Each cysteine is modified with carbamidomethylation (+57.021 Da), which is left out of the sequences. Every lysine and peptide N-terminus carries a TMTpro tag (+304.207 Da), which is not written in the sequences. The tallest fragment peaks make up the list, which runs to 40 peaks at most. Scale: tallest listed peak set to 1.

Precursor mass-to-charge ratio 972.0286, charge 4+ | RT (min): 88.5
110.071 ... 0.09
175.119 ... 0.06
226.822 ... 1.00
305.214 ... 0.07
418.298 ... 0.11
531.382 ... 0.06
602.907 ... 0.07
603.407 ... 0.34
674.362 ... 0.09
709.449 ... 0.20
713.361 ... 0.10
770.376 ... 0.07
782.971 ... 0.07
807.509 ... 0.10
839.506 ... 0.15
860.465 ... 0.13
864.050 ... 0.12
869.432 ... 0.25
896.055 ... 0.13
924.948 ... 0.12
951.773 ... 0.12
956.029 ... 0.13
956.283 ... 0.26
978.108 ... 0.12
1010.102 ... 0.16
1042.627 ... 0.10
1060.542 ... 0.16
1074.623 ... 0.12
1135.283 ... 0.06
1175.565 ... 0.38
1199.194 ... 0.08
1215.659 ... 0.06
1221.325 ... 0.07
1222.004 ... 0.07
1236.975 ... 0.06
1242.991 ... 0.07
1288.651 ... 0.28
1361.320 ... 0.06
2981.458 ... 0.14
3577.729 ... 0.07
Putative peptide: LLLEKPDM[Oxidation]LLLDEPTNHLDAESVAWLER (99%)
Mods: oxidation on M8
Error: -1.0 ppm
Share of listed intensity explained: 60%
Bonds covered: 17 of 27
What each peak is:
m/z 175.119: y1
m/z 674.362: y5
m/z 860.465: y7
m/z 1060.542: y9
m/z 1175.565: y10
m/z 1288.651: y11
m/z 713.361: y12^2
m/z 770.376: y13^2
m/z 869.432: y15^2
m/z 418.298: b1
m/z 531.382: b2
m/z 603.407: b5^2
m/z 709.449: b7^2
m/z 782.971: b8^2
m/z 839.506: b9^2
m/z 896.055: b10^2
m/z 1010.102: b12^2
m/z 1074.623: b13^2
m/z 924.948: y16-H2O^2
m/z 956.029: parent-CH4SO^4
m/z 110.071: immonium H
m/z 305.214: tag ion
m/z 956.283: parent-CH4SO^4 isotope

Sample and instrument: Digestion of the proteins employed trypsin. MS used: Orbitrap Fusion Lumos.